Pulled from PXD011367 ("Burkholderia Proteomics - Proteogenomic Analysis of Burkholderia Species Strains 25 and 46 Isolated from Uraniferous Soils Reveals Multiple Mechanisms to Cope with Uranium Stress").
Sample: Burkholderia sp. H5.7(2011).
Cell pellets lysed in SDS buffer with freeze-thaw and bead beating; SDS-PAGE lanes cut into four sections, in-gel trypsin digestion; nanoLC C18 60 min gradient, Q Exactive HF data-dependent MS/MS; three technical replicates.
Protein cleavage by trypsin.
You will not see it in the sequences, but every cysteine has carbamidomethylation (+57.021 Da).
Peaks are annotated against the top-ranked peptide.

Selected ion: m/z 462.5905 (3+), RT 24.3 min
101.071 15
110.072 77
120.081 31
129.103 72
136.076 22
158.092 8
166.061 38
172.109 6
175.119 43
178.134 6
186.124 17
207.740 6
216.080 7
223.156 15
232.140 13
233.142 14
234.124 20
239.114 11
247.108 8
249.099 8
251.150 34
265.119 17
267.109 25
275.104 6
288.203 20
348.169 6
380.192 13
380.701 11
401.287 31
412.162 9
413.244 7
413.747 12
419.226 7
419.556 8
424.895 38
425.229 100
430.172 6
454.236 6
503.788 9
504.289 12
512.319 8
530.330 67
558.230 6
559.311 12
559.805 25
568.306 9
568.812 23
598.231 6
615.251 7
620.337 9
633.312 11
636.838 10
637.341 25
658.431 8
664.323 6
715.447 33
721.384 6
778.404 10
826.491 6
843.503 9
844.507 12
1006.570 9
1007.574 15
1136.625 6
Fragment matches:
110.072,immonium H
530.330,y4
175.119,y1
424.895,y10 3+
251.150,b2
715.447,y6
401.287,y3
267.109,HE internal
136.076,immonium Y
288.203,y2
186.124,GK internal
101.071,immonium Q
223.156,a2
233.142,b2-H2O
380.192,b3
413.747,y7-NH3 2+
239.114,HE-CO internal
636.838,y10 2+
412.162,HEY-H2O internal
568.306,y9 2+
843.503,y7
1006.570,y8
503.788,y8 2+
658.431,y5
512.319,y4-H2O
158.092,y1-NH3
249.099,HE-H2O internal
430.172,HEY internal
558.230,HEYQ internal
Assignment: IHEYQGKEILR
Confidence: 0.99
PTMs: none; Theoretical neutral mass: 1384.7463 Da; Precursor error: +2.4 ppm; Bond coverage: 10 of 10; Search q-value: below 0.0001; Precursor neutral mass: 1384.750 Da; Order not shown by the fragments: none